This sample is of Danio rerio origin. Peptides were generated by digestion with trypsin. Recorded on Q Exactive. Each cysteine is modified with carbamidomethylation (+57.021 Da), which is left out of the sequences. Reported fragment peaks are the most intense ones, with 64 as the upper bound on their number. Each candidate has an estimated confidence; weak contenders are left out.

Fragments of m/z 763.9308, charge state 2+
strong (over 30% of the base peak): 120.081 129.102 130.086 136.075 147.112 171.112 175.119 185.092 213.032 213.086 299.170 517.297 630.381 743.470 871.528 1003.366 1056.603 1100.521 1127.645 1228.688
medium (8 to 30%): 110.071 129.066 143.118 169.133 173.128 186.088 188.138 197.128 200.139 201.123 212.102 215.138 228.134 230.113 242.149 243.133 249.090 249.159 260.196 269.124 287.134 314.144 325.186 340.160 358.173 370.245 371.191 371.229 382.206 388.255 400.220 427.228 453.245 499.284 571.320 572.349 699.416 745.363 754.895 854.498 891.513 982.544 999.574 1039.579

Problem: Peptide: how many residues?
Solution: Its length is 14 residues.

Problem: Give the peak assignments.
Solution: 147.112 = y1 +K, 260.196 = y2 +L, 388.255 = y3 +Q, 517.297 = y4 +E, 630.381 = y5 +L, 743.470 = y6 +I, 871.528 = y7 +Q, 999.574 = y8 +Q, 1056.603 = y9 +G, 1127.645 = y10 +A, 1228.688 = y11 +T, 171.112 = b2 +LG, 299.170 = b3 +Q, 400.220 = b4 +T, 129.102 = y1-H2O, 130.086 = y1-NH3, 370.245 = y3-H2O, 371.229 = y3-NH3, 499.284 = y4-H2O, 854.498 = y7-NH3, 1039.579 = y9-NH3, 382.206 = b4-H2O, 453.245 = b5-H2O, 143.118 = a2, 129.066 = internal-AG, 186.088 = internal-GQ, 212.102 = internal-QT-H2O, 215.138 = internal-LE-CO, 230.113 = internal-QT, 242.149 = internal-QI, 243.133 = internal-LE, 269.124 = internal-GQT-H2O, 287.134 = internal-GQT, 314.144 = internal-GQQ, 358.173 = internal-GQTA, 371.191 = internal-LEQ, 427.228 = internal-GQQI

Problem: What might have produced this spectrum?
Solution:
1. LGQTAGQQILEQLK - confident